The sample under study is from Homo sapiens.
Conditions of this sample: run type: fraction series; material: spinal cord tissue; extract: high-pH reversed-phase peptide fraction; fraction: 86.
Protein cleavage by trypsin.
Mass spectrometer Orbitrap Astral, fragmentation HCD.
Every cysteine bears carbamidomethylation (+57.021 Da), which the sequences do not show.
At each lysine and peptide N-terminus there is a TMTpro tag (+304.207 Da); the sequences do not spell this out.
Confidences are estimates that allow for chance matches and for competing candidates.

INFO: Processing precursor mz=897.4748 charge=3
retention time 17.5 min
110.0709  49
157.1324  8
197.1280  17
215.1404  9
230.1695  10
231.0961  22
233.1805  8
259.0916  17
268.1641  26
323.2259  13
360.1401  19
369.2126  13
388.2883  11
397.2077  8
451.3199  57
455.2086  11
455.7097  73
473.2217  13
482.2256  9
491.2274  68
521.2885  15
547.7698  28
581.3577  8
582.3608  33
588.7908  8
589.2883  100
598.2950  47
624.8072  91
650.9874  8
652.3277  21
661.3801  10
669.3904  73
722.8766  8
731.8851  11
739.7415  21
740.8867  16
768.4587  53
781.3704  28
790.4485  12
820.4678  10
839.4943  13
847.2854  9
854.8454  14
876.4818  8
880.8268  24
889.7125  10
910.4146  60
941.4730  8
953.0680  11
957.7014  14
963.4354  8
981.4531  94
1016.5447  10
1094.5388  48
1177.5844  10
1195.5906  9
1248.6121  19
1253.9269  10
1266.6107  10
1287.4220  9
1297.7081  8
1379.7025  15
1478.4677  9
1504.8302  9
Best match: SEMEEALTAITEELAVSMK [firm]
Modified residues: only the fixed ones; Formula: C103[13C]14H198N22[15N]4O40S2; Monoisotopic mass: 2689.4051 Da; Error: -0.9 ppm; Share of listed intensity explained: 39%; Cleavages seen: 14 of 18; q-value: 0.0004; Protein match: Neurofilament medium polypeptide (NEFM, P07197); Residues: 467-485; Order not fixed by the main ion series: S1-E2, T11-L14
Peak identities:
451.32 y1 +K
582.36 y2 +M
669.39 y3 +S
768.46 y4 +V
839.49 y5 +A
521.29 b2 +SE
652.33 b3 +M
781.37 b4 +E
910.41 b5 +E
981.45 b6 +A
1094.54 b7 +L
1195.59 b8 +T
1266.61 b9 +A
1379.70 b10 +I
963.44 b6-H2O
1248.61 b9-H2O
360.14 internal TEE
473.22 internal ITEE